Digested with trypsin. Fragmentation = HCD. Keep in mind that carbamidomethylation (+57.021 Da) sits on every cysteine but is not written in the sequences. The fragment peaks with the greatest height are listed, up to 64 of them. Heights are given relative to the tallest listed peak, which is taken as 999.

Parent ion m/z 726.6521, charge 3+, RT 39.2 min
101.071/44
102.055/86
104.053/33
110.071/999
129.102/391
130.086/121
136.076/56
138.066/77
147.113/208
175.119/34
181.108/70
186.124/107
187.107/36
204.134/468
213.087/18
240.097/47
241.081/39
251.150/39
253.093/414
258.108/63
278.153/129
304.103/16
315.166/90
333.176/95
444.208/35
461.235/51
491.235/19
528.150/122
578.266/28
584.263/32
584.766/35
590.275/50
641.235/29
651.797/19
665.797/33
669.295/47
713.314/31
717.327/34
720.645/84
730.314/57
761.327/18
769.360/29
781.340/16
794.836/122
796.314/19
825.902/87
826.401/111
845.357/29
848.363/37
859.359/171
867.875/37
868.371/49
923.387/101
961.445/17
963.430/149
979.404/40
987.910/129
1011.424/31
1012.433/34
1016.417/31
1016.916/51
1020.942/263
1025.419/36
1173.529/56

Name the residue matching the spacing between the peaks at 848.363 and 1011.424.
They sit 163.061 apart, and that matches tyrosine (Y) (residue mass 163.063).

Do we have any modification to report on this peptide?
The answer is no.

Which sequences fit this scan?
HDCDLLREQYEEEQEGK [99%]

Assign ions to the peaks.
101.071 (imm Q), 102.055 (imm E), 110.071 (imm H), 129.102 (y(1)-H2O), 130.086 (y(1)-NH3), 136.076 (imm Y), 147.113 (y(1)), 186.124 (y(2)-H2O), 187.107 (y(2)-NH3), 204.134 (y(2)), 240.097 (EQ-H2O internal), 253.093 (b(2)), 258.108 (EQ internal), 315.166 (y(3)-H2O), 333.176 (y(3)), 444.208 (y(4)-NH3), 461.235 (y(4)), 528.150 (b(4)), 584.263 (b(9) 2+), 584.766 (b(9) 2+ M+1), 590.275 (y(5)), 641.235 (b(5)), 665.797 (b(10) 2+), 720.645 (parent-H2O 3+), 730.314 (b(11) 2+), 769.360 (y(12) 2+), 794.836 (b(12) 2+), 825.902 (y(13) 2+), 826.401 (y(13) 2+ M+1), 848.363 (y(7)), 859.359 (b(13) 2+), 923.387 (b(14) 2+), 963.430 (y(15) 2+), 979.404 (b(15)-NH3 2+), 987.910 (b(15) 2+), 1011.424 (y(8)), 1012.433 (y(16)-NH3 2+), 1016.417 (b(16) 2+), 1016.916 (b(16) 2+ M+1), 1020.942 (y(16) 2+)

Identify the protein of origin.
Myosin-3 (MYH3, P11055), residues 1339 to 1355 (other genes whose proteins hold it: 1).

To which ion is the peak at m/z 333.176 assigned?
The annotation at m/z 333.176 is y(3), which stands for the last 3 residues (EGK), charge 1+.

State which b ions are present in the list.
b2, b4, b5, b9, b10, b11, b12, b13, b14, b15 and b16.

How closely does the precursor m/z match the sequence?
With a calculated m/z of 726.6517, the error comes to +0.6 ppm.